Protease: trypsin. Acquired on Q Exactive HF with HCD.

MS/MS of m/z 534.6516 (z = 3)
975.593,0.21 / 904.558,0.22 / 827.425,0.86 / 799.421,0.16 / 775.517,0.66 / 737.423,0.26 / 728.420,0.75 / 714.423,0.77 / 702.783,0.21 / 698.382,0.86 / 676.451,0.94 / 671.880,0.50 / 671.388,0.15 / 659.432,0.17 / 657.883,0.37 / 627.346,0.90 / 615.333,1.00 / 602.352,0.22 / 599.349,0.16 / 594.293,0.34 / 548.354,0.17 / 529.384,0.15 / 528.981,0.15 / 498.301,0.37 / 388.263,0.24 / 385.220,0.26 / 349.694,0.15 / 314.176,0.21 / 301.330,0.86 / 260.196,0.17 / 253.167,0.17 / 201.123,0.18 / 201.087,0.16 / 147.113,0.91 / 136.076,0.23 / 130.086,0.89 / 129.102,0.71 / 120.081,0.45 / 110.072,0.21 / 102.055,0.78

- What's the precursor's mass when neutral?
  From (m/z − 1.00728) × 3 we get 1600.933 Da.

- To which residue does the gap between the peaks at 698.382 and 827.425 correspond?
  Observed 129.043, residue mass 129.043, matched to glutamate (E).

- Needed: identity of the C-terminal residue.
  K, lysine.

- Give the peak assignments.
    147.11 y_1
  260.20 y_2
  529.38 y_4
  676.45 y_5
  775.52 y_6
  388.26 y_6^2
  904.56 y_7
  975.59 y_8
  385.22 b_3
  498.30 b_4
  627.35 b_5
  314.18 b_5^2
  698.38 b_6
  349.69 b_6^2
  827.43 b_7
  615.33 b_10^2
  671.88 b_11^2
  728.42 b_12^2
  129.10 y_1-18
  130.09 y_1-17
  253.17 b_2-17
  599.35 a_5
  528.98 prec-17^3
  201.09 internal EA
  102.06 imm. E
  120.08 imm. F

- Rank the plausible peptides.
  - IRDLEAEVFRLLK [0.99]

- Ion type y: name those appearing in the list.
  y1, y2, y4, y5, y6, y7 and y8.

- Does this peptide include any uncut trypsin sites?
  2, namely after R2 and R10.

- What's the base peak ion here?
  m/z 615.333: b_10^2, the first 10 residues (IRDLEAEVFR), charge 2+.

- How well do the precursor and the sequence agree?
  Since the calculated m/z is 534.6506, the error works out to +1.8 ppm.